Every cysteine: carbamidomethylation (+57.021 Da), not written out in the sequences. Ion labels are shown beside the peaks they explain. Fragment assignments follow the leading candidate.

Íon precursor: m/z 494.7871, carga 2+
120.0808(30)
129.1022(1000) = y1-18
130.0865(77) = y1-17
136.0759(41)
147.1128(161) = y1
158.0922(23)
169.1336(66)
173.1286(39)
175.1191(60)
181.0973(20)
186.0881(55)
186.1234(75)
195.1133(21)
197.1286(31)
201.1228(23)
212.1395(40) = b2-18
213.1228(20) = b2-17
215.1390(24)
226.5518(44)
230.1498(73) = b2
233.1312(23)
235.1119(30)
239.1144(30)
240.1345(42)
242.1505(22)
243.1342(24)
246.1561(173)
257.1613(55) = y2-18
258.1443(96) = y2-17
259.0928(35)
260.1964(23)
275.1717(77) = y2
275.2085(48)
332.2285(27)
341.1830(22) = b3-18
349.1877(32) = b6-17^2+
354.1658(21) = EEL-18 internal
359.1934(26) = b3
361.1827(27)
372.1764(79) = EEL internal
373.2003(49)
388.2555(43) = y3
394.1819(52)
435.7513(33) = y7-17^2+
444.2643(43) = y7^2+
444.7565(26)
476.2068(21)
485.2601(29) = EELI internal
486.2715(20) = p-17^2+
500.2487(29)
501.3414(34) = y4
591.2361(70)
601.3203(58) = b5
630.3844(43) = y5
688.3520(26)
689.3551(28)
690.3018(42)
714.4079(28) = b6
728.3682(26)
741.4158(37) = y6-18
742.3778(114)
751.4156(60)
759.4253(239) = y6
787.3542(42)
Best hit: TKEELIQK
Est. probability: 99%
Monoisotopic mass: 987.5601 Da; Mass error: -0.4 ppm; Matched intensity: 59%; Measured neutral mass: 987.560 Da; Specificity: one end was not made by the enzyme; Stretches of unproven order: none

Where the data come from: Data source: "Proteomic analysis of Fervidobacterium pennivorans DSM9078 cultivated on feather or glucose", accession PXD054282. This one is from Fervidobacterium pennivorans DSM 9078. Sample details: strain: DSM 9078; genome: CP003260. Protein digestion was performed with trypsin. Instrument of acquisition: Orbitrap Exploris 480.